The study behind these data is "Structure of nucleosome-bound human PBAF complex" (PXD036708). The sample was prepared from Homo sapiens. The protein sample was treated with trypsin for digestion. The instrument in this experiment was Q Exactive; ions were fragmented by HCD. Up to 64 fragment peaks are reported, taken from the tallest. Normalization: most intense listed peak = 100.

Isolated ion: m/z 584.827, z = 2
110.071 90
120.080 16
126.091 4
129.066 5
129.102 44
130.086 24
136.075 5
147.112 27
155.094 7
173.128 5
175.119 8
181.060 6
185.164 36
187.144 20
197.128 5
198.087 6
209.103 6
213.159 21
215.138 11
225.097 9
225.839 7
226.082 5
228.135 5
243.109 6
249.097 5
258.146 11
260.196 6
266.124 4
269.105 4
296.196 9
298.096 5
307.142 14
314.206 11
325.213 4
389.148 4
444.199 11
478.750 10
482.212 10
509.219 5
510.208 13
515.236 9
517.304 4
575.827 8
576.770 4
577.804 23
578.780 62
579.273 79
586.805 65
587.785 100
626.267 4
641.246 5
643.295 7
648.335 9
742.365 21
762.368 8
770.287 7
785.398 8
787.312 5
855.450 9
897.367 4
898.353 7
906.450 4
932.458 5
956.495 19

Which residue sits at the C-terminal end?
Lysine, symbol K.

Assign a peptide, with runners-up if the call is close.
#1 VLTIVQAHC[Carbamidomethyl]K [near certain, 99%]

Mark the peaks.
m/z 110.071: Imm-H
m/z 129.102: y1-18
m/z 130.086: y1-17
m/z 147.112: y1
m/z 185.164: a2
m/z 213.159: b2
m/z 296.196: b3-18
m/z 307.142: y2
m/z 314.206: b3
m/z 444.199: y3
m/z 478.750: y8(2+)
m/z 515.236: y4
m/z 575.827: parent-18(2+)
m/z 626.267: y5-17
m/z 643.295: y5
m/z 742.365: y6
m/z 855.450: y7
m/z 956.495: y8